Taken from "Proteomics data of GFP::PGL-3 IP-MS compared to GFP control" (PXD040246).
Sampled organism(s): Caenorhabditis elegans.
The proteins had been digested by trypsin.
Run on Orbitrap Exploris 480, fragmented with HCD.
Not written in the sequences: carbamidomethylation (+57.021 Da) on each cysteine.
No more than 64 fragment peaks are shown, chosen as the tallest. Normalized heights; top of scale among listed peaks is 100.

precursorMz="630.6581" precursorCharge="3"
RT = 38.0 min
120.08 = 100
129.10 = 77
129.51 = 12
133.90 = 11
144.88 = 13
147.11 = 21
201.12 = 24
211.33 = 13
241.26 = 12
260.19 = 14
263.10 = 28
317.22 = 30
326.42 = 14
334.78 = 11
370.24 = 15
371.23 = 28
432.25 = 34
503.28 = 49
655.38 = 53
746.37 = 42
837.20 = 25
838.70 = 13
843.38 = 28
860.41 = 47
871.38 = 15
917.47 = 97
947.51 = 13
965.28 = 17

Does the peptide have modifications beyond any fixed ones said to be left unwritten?
Yes: deamidation on N14.

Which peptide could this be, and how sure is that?
KIQEGVFDINNEAN(+0.98)GIK
Probability correct: 98%
Alternative assignments: none

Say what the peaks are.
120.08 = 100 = imm. F
129.10 = 77 = y(1)-H2O
129.51 = 12 = n/a
133.90 = 11 = n/a
144.88 = 13 = n/a
147.11 = 21 = y(1)
201.12 = 24 = n/a
211.33 = 13 = n/a
241.26 = 12 = n/a
260.19 = 14 = y(2)
263.10 = 28 = internal-FD
317.22 = 30 = y(3)
326.42 = 14 = n/a
334.78 = 11 = n/a
370.24 = 15 = b(3)
371.23 = 28 = n/a
432.25 = 34 = y(4)
503.28 = 49 = y(5)
655.38 = 53 = b(6)
746.37 = 42 = y(7)
837.20 = 25 = n/a
838.70 = 13 = n/a
843.38 = 28 = y(8)-NH3
860.41 = 47 = y(8)
871.38 = 15 = n/a
917.47 = 97 = b(8)
947.51 = 13 = n/a
965.28 = 17 = n/a